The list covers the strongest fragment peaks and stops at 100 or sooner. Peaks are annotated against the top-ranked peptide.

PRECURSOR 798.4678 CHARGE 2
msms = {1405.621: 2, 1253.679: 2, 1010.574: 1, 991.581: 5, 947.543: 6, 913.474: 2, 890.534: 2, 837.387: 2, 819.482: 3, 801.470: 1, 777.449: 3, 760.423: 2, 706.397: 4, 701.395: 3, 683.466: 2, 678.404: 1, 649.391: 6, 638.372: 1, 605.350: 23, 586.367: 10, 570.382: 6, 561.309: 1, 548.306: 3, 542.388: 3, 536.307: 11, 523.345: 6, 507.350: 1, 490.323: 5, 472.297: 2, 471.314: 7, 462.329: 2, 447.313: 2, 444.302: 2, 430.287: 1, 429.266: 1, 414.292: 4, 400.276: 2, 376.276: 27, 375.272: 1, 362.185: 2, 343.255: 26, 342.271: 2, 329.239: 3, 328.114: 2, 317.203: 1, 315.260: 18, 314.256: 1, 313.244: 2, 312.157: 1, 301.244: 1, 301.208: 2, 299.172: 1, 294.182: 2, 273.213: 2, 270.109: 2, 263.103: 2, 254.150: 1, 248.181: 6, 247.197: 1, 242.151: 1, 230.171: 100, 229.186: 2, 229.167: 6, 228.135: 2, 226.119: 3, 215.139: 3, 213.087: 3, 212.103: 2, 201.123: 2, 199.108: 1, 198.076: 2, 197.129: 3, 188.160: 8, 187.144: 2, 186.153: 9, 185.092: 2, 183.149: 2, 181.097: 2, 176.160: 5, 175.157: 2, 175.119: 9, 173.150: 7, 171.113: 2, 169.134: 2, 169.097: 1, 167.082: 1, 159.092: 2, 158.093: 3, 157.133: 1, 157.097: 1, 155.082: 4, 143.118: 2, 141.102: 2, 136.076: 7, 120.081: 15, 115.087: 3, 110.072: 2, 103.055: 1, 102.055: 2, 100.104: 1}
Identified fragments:
  376.276 y1
  536.307 y2
  649.391 y3
  777.449 y4
  890.534 y5
  991.581 y6
  1253.679 y8
  343.255 b1
  490.323 b2
  605.350 b3
  706.397 b4
  819.482 b5
  947.543 b6
  760.423 y4-NH3
  801.470 b5-H2O
  315.260 a1
  462.329 a2
  678.404 a4
  120.081 F immonium
  230.171 cleaved tag
Rank 1: (+229.16)-LFDTLQLC(+57.02)K(+229.16)
Assignment confidence: 99%
Modified residues: a TMT 6/10/11-plex tag on the N-terminus, carbamidomethylation on C8 and a TMT 6/10/11-plex tag on K9 | Chemical formula: C67[13C]8H124N14[15N]2O19S | Monoisotopic mass: 1594.9158 Da | Error: +3.3 ppm | Bonds covered: 8 of 8 | Taxon: Emiliania huxleyi | Precursor neutral mass: 1594.921 Da | Residues whose order the peaks leave open: none

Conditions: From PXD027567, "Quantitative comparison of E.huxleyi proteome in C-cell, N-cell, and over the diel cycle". In terms of species, the sample is from Emiliania huxleyi. Enzyme used for proteolysis: trypsin. Instrument = Q Exactive HF; fragmentation = HCD.